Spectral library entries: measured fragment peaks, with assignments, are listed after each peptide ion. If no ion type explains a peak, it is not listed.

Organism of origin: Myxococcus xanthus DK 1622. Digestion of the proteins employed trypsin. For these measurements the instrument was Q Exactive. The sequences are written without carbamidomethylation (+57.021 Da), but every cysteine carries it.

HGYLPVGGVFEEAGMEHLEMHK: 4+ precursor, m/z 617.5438
214.119 = 8 (internal VGG)
249.123 = 21 (internal FE-CO)
277.118 = 25 (internal FE)
284.171 = 10 (y2)
284.647 = 30 (b5^2+)
358.151 = 24 (b3)
362.692 = 14 (b7^2+)
406.161 = 8 (internal FEE)
415.212 = 9 (y3)
471.235 = 100 (b4)
544.255 = 8 (y4)
556.254 = 10 (y9^2+)
591.772 = 14 (y10^2+)
647.290 = 10 (y11-H2O^2+)
656.294 = 16 (y11^2+)
657.346 = 8 (y5)
667.357 = 14 (b6)
711.810 = 10 (y12-H2O^2+)
720.818 = 15 (y12^2+)
763.387 = 7 (b8-H2O)
781.399 = 51 (b8)
794.354 = 32 (y13^2+)
880.471 = 20 (b9)
900.902 = 8 (y16^2+)
923.439 = 8 (y7)
1111.503 = 15 (y9)
1182.536 = 13 (y10)
1311.589 = 8 (y11)
Estimated confidence: 99%

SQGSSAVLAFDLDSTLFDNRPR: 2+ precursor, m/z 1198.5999
175.119 = 14 (y1)
272.173 = 15 (y2)
500.211 = 9 (b6-H2O)
518.223 = 4 (b6)
525.293 = 13 (y4-NH3)
542.317 = 100 (y4)
599.282 = 8 (b7-H2O)
617.290 = 15 (b7)
657.338 = 4 (y5)
667.345 = 22 (y11^2+)
712.364 = 9 (b8-H2O)
730.374 = 8 (b8)
783.402 = 4 (b9-H2O)
801.413 = 11 (b9)
1063.513 = 10 (b11)
1087.568 = 9 (y9-H2O)
1088.557 = 9 (y9-NH3)
1091.038 = 4 (y20^2+)
1105.577 = 52 (y9)
1176.595 = 8 (b12)
1189.589 = 16 (p-H2O^2+)
1190.089 = 26 (p-NH3^2+)
1291.623 = 12 (b13)
1333.687 = 32 (y11)
1431.700 = 4 (y12-NH3)
1578.774 = 8 (y13-NH3)
1649.799 = 4 (y14-NH3)
1666.837 = 4 (y14)
1854.891 = 10 (b18)
Estimated confidence: 99%

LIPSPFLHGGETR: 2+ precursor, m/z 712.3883
102.056 = 5 (immonium E)
110.072 = 4 (immonium H)
120.081 = 9 (immonium F)
157.097 = 12 (internal PS-CO)
175.119 = 9 (y1)
185.092 = 25 (internal PS)
199.181 = 51 (a2)
217.133 = 8 (internal PF-CO)
227.175 = 11 (b2)
245.128 = 11 (internal PF)
276.167 = 25 (y2)
358.212 = 4 (internal PFL)
385.200 = 3 (y7^2+)
429.215 = 8 (internal PSPF)
507.262 = 100 (y9^2+)
519.251 = 27 (y5)
550.776 = 22 (y10^2+)
590.297 = 9 (y11-H2O^2+)
599.304 = 64 (y11^2+)
656.311 = 35 (y6)
769.398 = 17 (y7)
1013.515 = 31 (y9)
1100.542 = 12 (y10)
1197.598 = 53 (y11)
Estimated confidence: 99%